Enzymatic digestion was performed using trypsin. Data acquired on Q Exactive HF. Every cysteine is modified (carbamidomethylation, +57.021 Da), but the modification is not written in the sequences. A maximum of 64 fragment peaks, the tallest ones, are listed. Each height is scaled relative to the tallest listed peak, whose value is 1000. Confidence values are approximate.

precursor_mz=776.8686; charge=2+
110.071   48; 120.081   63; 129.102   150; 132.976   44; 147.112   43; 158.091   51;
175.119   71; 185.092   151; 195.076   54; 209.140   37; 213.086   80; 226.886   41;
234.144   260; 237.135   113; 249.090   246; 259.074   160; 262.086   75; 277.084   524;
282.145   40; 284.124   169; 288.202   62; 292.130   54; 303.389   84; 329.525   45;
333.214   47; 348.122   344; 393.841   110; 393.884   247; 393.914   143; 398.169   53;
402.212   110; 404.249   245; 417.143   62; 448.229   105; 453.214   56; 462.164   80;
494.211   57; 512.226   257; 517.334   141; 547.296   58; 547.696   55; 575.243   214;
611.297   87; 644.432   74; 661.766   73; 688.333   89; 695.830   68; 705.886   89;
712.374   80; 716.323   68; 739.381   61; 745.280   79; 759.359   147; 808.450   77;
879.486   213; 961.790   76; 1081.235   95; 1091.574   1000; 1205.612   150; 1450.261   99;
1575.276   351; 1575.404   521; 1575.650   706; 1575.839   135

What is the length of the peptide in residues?
It has 14 residues.

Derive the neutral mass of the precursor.
M = (m/z − 1.00728) × 2 = 1551.723 Da.

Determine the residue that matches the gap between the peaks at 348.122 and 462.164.
The spacing of 114.042 matches asparagine (N), whose residue mass is 114.043.

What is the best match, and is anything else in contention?
M[+15.9949]EANPDAYQIAVSK, probability 99%

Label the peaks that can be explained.
- y1-18, 129.102
- y1, 147.112
- b2-64, 213.086
- y2, 234.144
- a2, 249.090
- b2-18, 259.074
- b2, 277.084
- b3-64, 284.124
- y3, 333.214
- b3, 348.122
- b4-64, 398.169
- y4, 404.249
- b4, 462.164
- y5, 517.334
- int PDAYQ, 575.243
- b7, 745.280
- y7, 808.450
- y8, 879.486
- y10, 1091.574
- y11, 1205.612

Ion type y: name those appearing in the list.
y1, y2, y3, y4, y5, y7, y8, y10 and y11.